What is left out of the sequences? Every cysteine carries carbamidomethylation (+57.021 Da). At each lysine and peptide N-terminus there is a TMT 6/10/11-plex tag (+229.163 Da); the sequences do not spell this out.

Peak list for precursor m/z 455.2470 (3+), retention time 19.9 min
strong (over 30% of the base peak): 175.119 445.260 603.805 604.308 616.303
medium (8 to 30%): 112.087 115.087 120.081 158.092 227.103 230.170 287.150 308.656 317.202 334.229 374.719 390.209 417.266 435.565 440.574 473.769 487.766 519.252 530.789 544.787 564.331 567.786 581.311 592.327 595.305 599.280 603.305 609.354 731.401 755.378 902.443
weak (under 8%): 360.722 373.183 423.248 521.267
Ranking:
* SQFRPENTR (prob. 99%)
Modifications: only the fixed ones | Elemental formula: C55[13C]4H95N18[15N]O18 | Monoisotopic mass: 1362.7207 Da | Precursor error: -1.1 ppm | Intensity explained: 66% | Bonds covered: 8 of 8 | Precursor neutral mass: 1362.719 Da | Order not shown by the fragments: none
Annotation:
- immonium R-NH3, 112.087
- immonium F, 120.081
- y_1-NH3, 158.092
- y_1, 175.119
- int PE, 227.103
- whole tag, 230.170
- y_5++, 308.656
- b_1, 317.202
- y_3-NH3, 373.183
- b_4++, 374.719
- y_3, 390.209
- a_2, 417.266
- b_5++, 423.248
- b_2, 445.260
- b_6++, 487.766
- y_4, 519.252
- b_7++, 544.787
- a_3, 564.331
- b_3, 592.327
- y_5-NH3, 599.280
- y_5, 616.303
- b_4-NH3, 731.401
- y_6-NH3, 755.378
- y_7-NH3, 902.443

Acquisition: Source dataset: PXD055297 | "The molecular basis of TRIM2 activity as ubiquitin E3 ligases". Species in the dataset: Homo sapiens and Mus musculus. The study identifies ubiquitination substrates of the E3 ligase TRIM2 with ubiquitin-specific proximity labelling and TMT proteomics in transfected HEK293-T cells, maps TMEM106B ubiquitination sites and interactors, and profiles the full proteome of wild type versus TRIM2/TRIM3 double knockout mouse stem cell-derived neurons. Enzyme used for proteolysis: trypsin. For these spectra the fragmentation method was HCD.